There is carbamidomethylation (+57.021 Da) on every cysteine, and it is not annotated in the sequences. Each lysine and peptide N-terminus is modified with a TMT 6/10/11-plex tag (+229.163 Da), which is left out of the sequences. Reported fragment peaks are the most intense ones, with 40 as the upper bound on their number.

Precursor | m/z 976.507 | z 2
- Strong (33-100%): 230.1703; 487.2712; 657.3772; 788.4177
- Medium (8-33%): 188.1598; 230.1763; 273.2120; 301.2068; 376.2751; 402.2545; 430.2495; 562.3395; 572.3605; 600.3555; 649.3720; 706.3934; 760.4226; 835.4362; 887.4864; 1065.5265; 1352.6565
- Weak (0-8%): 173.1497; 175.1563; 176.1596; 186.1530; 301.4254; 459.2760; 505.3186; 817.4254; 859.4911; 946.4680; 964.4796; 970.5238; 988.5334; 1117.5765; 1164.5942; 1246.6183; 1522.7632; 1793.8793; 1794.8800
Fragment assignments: 376.2751 -> y_1, 505.3186 -> y_2, 562.3395 -> y_3, 649.3720 -> y_4, 706.3934 -> y_5, 835.4362 -> y_6, 964.4796 -> y_7, 1065.5265 -> y_8, 1164.5942 -> y_9, 1352.6565 -> y_11, 1522.7632 -> y_13, 301.2068 -> b_1, 430.2495 -> b_2, 487.2712 -> b_3, 600.3555 -> b_4, 657.3772 -> b_5, 788.4177 -> b_6, 887.4864 -> b_7, 988.5334 -> b_8, 1117.5765 -> b_9, 1246.6183 -> b_10, 817.4254 -> y_6-H2O, 946.4680 -> y_7-H2O, 970.5238 -> b_8-H2O, 273.2120 -> a_1, 402.2545 -> a_2, 459.2760 -> a_3, 572.3605 -> a_4, 760.4226 -> a_6, 859.4911 -> a_7, 230.1703 -> tag ion
Peptide: AEGLGMVTEEGSGEK
Probability: 99%
Next best: -
Elemental formula: C76[13C]8H140N18[15N]2O30S
Calculated monoisotopic mass: 1950.9974 Da
Intensity explained: 92%
From protein: Ryanodine receptor 2 (Ryr2, E9Q401)
Protein positions: 3813-3827
Measured neutral mass: 1950.999 Da

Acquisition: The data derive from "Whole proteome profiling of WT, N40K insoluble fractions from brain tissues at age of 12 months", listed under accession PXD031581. The sample was taken from Mus musculus. Sample conditions: run type: fraction series; material: hippocampus; time: 12 months of age; extract: RIPA-insoluble fraction (8 M urea, 2% SDS); tmt mix: wild type and N40K transgenic; fraction: 30. Cleavage enzyme: trypsin. The instrument in this experiment was Q Exactive HF; ions were fragmented by HCD.